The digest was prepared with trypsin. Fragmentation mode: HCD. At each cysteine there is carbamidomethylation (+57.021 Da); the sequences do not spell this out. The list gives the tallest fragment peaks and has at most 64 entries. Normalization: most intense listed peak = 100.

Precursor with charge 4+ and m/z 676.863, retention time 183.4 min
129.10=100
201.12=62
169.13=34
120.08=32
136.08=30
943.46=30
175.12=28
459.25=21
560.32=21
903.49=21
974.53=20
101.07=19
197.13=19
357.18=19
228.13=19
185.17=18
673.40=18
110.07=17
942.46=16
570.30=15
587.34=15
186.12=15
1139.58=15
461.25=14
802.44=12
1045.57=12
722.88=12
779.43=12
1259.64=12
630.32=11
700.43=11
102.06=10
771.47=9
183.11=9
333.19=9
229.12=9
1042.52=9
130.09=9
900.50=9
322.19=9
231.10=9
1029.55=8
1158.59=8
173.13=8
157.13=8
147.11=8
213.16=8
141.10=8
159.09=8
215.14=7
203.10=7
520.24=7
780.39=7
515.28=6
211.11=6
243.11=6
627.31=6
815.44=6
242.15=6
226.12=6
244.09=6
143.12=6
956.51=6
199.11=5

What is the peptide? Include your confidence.
- DIQYLKDSLALGKTEEEALKHFR (0.99)

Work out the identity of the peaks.
a2 201.12
imm(F) 120.08
imm(Y) 136.08
y1 175.12
y3 459.25
imm(Q) 101.07
b3 357.18
imm(H) 110.07
y4 587.34
y12(2+) 722.88
y13(2+) 779.43
y10 1259.64
y10(2+) 630.32
y5 700.43
imm(E) 102.06
y6 771.47
b2 229.12
y7 900.50
y2 322.19
y8 1029.55
y9 1158.59
b4 520.24
y8(2+) 515.28
b2-18 211.11
int. ALG 242.15

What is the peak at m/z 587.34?
m/z 587.34 is y4: the last 4 residues (KHFR), charge 1+.

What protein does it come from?
Phosphatidylinositol 4,5-bisphosphate 3-kinase catalytic subunit delta isoform (PIK3CD, O00329), residues 994 to 1016.

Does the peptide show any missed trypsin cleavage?
3, on the C-terminal side of K6, K13 and K20.

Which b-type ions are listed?
b2, b3 and b4.